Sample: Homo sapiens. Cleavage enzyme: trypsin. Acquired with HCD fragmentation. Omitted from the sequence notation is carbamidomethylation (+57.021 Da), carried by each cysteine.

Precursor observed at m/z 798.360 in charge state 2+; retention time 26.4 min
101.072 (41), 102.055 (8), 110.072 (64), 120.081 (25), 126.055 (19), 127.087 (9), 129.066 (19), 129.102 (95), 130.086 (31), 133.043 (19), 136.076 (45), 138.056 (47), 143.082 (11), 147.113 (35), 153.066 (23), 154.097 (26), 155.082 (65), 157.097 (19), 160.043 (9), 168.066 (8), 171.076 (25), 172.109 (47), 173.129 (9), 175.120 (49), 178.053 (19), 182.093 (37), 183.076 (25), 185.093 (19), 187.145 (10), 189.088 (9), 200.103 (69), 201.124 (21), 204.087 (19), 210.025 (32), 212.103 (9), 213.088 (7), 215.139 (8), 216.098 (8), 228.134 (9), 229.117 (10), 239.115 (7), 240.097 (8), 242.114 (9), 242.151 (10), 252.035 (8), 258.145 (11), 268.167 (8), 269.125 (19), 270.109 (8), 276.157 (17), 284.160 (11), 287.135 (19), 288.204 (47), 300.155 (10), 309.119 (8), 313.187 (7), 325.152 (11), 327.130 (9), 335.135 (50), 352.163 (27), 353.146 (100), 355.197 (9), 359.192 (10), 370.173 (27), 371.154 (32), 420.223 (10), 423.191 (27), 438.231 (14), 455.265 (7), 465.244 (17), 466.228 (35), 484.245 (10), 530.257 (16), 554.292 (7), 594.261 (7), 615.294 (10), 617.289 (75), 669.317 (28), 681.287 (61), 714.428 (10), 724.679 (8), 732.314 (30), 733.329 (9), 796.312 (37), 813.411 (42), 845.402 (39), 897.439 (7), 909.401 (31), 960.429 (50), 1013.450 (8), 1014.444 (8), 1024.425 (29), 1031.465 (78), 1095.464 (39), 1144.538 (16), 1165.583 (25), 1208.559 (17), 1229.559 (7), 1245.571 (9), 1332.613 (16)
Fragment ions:
* 101.072 = a1
* 102.055 = imm. E
* 129.102 = y1-H2O
* 130.086 = y1-NH3
* 147.113 = y1
* 172.109 = a2
* 182.093 = b2-H2O
* 183.076 = b2-NH3
* 200.103 = b2
* 258.145 = y2-H2O
* 269.125 = b3-H2O
* 270.109 = b3-NH3
* 276.157 = y2
* 287.135 = b3
* 300.155 = internal-LAD
* 359.192 = y3-CH4SO
* 370.173 = b4-H2O
* 371.154 = b4-NH3
* 423.191 = y3
* 484.245 = b5-NH3
* 530.257 = y5-CH4SO
* 554.292 = b6-H2O
* 594.261 = y5
* 617.289 = y6-CH4SO
* 669.317 = b7-H2O
* 681.287 = y6
* 732.314 = y7-CH4SO
* 796.312 = y7
* 845.402 = y8-CH4SO
* 897.439 = b9-H2O
* 909.401 = y8
* 960.429 = y9-CH4SO
* 1024.425 = y9
* 1031.465 = y10-CH4SO
* 1095.464 = y10
* 1208.559 = y11
Peptide: QASTLADLDSGNM(+15.99)EK
P(correct): 0.90
Modifications: oxidation on M13 | Theoretical neutral mass: 1594.7145 Da | From protein: Dynein axonemal intermediate chain 7 (DNAI7, Q6TDU7) | Protein positions: 190-204 | Species: Homo sapiens | Measured neutral mass: 1594.705 Da | Residues the ladder does not order: Q1-A2, G11-N12